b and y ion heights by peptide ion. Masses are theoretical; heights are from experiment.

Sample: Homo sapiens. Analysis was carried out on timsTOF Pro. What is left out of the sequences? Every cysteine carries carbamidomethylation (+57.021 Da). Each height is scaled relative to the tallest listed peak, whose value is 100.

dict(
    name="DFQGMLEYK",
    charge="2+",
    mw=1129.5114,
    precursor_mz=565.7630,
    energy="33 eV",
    peaks={310.176: (28, "y2"), 439.219: (47, "y3"), 552.303: (33, "y4"), 683.343: (32, "y5"), 740.365: (100, "y6"), 868.423: (26, "y7")}
)

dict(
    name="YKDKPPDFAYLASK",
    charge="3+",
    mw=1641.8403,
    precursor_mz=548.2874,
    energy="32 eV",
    peaks={234.145: (81, "y2"), 418.266: (100, "y4"), 554.787: (59, "y10++"), 581.329: (60, "y5"), 632.340: (51, "b5"), 652.366: (28, "y6"), 1011.515: (64, "y9"), 1108.567: (31, "y10")}
)

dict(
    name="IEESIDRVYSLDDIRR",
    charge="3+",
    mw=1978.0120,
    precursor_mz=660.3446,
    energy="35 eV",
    peaks={280.169: (100, "y4++"), 444.304: (56, "y3"), 459.209: (86, "b4"), 559.331: (39, "y4"), 674.358: (37, "y5"), 704.371: (48, "y11++"), 804.429: (59, "y13++"), 868.950: (56, "y14++"), 874.474: (19, "y7"), 902.957: (79, "b15++"), 933.471: (73, "y15++"), 1105.552: (45, "b9"), 1420.695: (45, "b12"), 1535.722: (53, "b13")}
)

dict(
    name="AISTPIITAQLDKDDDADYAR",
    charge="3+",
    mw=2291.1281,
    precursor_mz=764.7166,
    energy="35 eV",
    peaks={373.208: (100, "b4"), 409.219: (70, "y3"), 592.247: (97, "y10++"), 748.337: (91, "y13++"), 911.945: (72, "y16++"), 940.364: (43, "y8"), 960.471: (90, "y17++"), 1010.995: (59, "y18++"), 1054.511: (74, "y19++"), 1068.459: (58, "y9"), 1183.486: (67, "y10")}
)

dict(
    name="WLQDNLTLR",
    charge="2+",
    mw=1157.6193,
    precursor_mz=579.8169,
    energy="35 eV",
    peaks={288.203: (78, "y2"), 428.229: (36, "b3"), 502.335: (58, "y4"), 616.378: (47, "y5"), 731.405: (100, "y6"), 859.463: (62, "y7"), 972.547: (73, "y8")}
)

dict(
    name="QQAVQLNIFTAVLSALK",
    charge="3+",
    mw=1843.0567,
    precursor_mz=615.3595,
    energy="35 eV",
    peaks={418.266: (100, "y4"), 531.350: (74, "y5"), 668.373: (33, "b6"), 701.456: (16, "y7"), 782.416: (63, "b7"), 802.503: (73, "y8"), 949.572: (21, "y9"), 1062.656: (34, "y10")}
)